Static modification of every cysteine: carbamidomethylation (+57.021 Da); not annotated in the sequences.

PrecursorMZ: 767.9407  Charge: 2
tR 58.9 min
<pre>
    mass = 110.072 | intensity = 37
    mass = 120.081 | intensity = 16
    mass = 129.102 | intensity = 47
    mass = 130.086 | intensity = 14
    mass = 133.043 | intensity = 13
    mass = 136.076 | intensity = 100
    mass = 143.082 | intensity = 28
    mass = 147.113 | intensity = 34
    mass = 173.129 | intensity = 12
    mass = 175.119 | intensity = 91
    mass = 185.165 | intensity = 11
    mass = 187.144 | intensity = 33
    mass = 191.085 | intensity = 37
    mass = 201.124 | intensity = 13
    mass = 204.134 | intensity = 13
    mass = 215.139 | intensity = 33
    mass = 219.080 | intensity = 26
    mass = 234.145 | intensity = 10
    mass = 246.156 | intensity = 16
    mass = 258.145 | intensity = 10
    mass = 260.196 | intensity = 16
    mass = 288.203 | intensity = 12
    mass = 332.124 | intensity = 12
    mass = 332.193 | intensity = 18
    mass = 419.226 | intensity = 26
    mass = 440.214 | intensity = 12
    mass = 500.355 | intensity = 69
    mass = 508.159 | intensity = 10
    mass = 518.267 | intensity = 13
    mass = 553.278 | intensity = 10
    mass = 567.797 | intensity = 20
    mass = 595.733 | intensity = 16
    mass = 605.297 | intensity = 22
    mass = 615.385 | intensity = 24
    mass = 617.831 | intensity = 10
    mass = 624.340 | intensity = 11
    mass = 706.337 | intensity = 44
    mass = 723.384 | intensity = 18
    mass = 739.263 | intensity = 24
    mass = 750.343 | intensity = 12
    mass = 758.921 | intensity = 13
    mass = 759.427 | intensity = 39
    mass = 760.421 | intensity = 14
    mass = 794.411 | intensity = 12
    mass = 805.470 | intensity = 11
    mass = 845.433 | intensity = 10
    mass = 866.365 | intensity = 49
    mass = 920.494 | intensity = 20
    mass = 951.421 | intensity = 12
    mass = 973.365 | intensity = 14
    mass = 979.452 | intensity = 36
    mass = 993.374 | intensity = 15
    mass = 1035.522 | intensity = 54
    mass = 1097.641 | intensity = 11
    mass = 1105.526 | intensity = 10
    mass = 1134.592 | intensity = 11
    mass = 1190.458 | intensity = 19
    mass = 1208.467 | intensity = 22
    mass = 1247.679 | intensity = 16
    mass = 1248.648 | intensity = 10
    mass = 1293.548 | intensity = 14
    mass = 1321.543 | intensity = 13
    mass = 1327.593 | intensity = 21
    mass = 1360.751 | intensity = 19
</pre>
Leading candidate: VLAHIRDDDVIIR, 0.99
Mods: none
Chemical formula: C67H115N21O20
Error: +2.7 ppm
Bond coverage: 7 of 12
Precursor neutral mass: 1533.867 Da
Order not shown by the fragments: V1-R6
Annotation: 175.119: y1, 288.203: y2, 500.355: y4, 615.385: y5, 845.433: y7, 805.470: b7, 920.494: b8, 1035.522: b9, 518.267: b9^2+, 1134.592: b10, 567.797: b10^2+, 1247.679: b11, 624.340: b11^2+, 1360.751: b12, 617.831: y10-NH3^2+, 185.165: a2, 758.921: precursor-H2O^2+, 759.427: precursor-NH3^2+, 110.072: H immonium

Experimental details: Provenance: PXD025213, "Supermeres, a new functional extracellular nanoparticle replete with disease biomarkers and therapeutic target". Source organism: Homo sapiens. Protease: trypsin. Setup: Q Exactive Plus, HCD.